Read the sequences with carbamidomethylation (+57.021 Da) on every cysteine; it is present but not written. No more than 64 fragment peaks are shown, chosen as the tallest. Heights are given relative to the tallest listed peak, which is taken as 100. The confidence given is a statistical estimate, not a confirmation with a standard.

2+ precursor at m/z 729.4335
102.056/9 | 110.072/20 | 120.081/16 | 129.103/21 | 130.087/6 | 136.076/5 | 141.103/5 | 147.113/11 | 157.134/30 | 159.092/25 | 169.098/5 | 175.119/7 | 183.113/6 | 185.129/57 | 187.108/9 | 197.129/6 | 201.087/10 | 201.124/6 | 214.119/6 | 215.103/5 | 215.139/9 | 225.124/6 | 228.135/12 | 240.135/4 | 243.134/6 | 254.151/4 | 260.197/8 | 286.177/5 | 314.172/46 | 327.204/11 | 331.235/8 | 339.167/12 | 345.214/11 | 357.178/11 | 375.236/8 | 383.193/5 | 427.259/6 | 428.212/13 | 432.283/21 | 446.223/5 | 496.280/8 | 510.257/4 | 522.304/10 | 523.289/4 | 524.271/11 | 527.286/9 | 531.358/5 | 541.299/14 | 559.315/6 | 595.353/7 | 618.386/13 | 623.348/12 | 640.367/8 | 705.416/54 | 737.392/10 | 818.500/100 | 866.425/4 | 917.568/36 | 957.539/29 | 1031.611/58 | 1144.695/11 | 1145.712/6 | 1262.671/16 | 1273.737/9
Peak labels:
y8 818.500
y10 1031.611
b2 185.129
y7 705.416
b3 314.172
y9 917.568
a2 157.134
y1-H2O 129.103
y4 432.283
b5 541.299
int(AELN) 428.212
y6 618.386
int(ELN-H2O) 339.167
int(LN) 228.135
int(ELN) 357.178
y11 1144.695
b5-NH3 524.271
y1 147.113
int(LNV) 327.204
int(AE) 201.087
immonium E 102.056
int(SV) 187.108
y12 1273.737
int(EL-CO) 215.139
b6 640.367
y2 260.197
y3 331.235
int(EL) 243.134
y1-NH3 130.087
int(NV) 214.119
int(IS-H2O) 183.113
int(EL-H2O) 225.124
b4 427.259
int(IS) 201.124
int(SV-H2O) 169.098
a3 286.177
b5-H2O 523.289
Leading candidate: LAELNVISSVTALK
Estimated probability: 99%
Mods: none
Elemental formula: C65H116N16O21
Calculated monoisotopic mass: 1456.8501 Da
Error: +1.6 ppm
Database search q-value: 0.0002
Source protein: Carbonic anhydrase (NCE103, Q5AJ71)
Protein positions: 212-225
Protein's organism: Candida albicans
Precursor neutral mass: 1456.852 Da
Residues the ladder does not order: L1-A2, S9-V10

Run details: Material from Candida albicans was analysed. Sample conditions: strain: T0; genotype: wild type; material: cells; medium: YPD; time: exponential phase (OD 1.0-1.5). Protease for the digest: trypsin. Analysis was carried out on Q Exactive.